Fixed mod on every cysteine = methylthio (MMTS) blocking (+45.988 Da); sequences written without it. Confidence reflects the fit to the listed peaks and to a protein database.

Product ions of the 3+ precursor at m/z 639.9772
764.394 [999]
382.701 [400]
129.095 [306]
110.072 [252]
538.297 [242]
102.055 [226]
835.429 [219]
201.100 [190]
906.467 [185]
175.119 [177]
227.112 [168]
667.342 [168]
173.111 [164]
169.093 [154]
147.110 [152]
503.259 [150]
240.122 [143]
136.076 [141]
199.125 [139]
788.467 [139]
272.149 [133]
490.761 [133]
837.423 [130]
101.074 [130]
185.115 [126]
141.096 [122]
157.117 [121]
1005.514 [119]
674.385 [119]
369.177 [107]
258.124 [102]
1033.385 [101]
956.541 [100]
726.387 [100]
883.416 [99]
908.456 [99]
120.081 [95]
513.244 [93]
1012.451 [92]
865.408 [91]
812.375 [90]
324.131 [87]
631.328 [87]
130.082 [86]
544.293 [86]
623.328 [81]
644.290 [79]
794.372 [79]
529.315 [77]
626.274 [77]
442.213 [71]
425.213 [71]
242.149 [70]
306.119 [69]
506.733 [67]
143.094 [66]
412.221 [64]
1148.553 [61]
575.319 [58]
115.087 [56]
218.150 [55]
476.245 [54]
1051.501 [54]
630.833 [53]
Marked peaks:
175.119 → y1
425.213 → y3
538.297 → y4
667.342 → y5
764.394 → y6
382.701 → y6 2+
835.429 → y7
906.467 → y8
258.124 → b4 2+
644.290 → b5
812.375 → b7
883.416 → b8
442.213 → b8 2+
1012.451 → b9
506.733 → b9 2+
369.177 → b3-NH3
626.274 → b5-H2O
794.372 → b7-H2O
865.408 → b8-H2O
102.055 → a1
136.076 → imm(Y)
ID: EKQEEPAAEAAPELSYR (very high, 99%)
Modifications: none | Cleavages seen: 11 of 16 | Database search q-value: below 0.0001 | Source protein: H/ACA ribonucleoprotein complex subunit 2 (NHP2, A0A8V0YDL2) | Protein's organism: Gallus gallus | Neutral mass: 1916.910 Da | Order not shown by the fragments: E1-E4, P6-A7, S15-Y16

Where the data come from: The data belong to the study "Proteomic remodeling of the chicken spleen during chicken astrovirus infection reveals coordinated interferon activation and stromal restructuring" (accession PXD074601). Species of origin: Gallus gallus. The study asks how chicken astrovirus infection, linked to white chick syndrome, changes the spleen proteome. Twenty-one-day-old specific-pathogen-free White Leghorn chickens were orally infected with the virus or given PBS, and spleens taken 4 days later were compared by label-free quantitative proteomics and integrated with earlier RNA-seq data. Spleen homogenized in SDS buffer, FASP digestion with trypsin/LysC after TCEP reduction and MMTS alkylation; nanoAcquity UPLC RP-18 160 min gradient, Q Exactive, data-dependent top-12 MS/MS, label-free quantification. Sample conditions: strain: specific-pathogen-free White Leghorn; material: spleen; time: 4 days post-infection. The protein sample was treated with trypsin for digestion. Measured on Q Exactive.